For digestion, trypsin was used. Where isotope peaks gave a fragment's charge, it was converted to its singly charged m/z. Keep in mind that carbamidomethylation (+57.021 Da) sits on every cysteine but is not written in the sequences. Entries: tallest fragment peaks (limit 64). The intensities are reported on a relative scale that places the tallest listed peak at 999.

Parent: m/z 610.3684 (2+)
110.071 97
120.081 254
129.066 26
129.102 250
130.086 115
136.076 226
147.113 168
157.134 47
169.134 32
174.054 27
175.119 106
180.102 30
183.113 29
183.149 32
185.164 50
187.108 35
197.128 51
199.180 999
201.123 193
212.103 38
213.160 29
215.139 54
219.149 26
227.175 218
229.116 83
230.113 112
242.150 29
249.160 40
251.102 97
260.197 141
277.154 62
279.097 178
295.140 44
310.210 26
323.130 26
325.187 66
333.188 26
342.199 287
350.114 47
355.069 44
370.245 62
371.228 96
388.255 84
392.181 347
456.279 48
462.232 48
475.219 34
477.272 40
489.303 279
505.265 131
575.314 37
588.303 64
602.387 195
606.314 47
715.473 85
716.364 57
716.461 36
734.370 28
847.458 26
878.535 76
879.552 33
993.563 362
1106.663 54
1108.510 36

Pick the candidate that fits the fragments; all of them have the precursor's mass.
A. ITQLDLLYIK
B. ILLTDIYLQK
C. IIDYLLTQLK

IIDYLLTQLK, listed as C.

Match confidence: 99%
Peak assignments:
- y1-H2O, 129.102
- y1-NH3, 130.086
- imm(Y), 136.076
- y1, 147.113
- int. LT-H2O, 197.128
- a2, 199.180
- int. ID-CO, 201.123
- int. TQ-H2O, 212.103
- int. LT, 215.139
- b2, 227.175
- int. ID, 229.116
- int. TQ, 230.113
- int. QL, 242.150
- int. YL-CO, 249.160
- int. DY-CO, 251.102
- y2, 260.197
- int. YL, 277.154
- int. DY, 279.097
- b3, 342.199
- y3-H2O, 370.245
- y3-NH3, 371.228
- y3, 388.255
- int. IDY, 392.181
- int. LLTQ, 456.279
- a4, 477.272
- y4, 489.303
- b4, 505.265
- y5, 602.387
- y6, 715.473
- y7, 878.535
- y8, 993.563